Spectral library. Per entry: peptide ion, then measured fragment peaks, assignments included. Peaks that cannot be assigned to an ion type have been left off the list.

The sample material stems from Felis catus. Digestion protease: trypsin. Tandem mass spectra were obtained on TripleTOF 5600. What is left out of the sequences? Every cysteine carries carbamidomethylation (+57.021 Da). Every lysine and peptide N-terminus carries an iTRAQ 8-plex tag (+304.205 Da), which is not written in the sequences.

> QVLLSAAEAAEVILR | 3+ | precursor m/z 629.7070
* 143.0833 (8) <AA internal>
* 175.1215 (27) <y1>
* 271.1806 (10) <y2-NH3>
* 272.1238 (15) <AAE internal>
* 288.2045 (10) <y2>
* 300.1552 (8) <AEV internal>
* 305.2130 (10) <cleaved tag>
* 401.2836 (10) <y3>
* 433.2696 (98) <b1>
* 500.3599 (22) <y4>
* 504.3408 (14) <a2>
* 532.3397 (100) <b2>
* 645.4238 (11) <b3>
* 700.4379 (28) <y6>
* 758.5009 (20) <b4>
* 771.4828 (31) <y7>
* 827.5307 (12) <b5-H2O>
* 845.5261 (10) <b5>
* 898.5606 (8) <b6-H2O>
* 900.5192 (36) <y8>
* 916.5691 (7) <b6>
* 971.5372 (22) <y9>
* 1129.6139 (17) <y11>
ID confidence: 0.99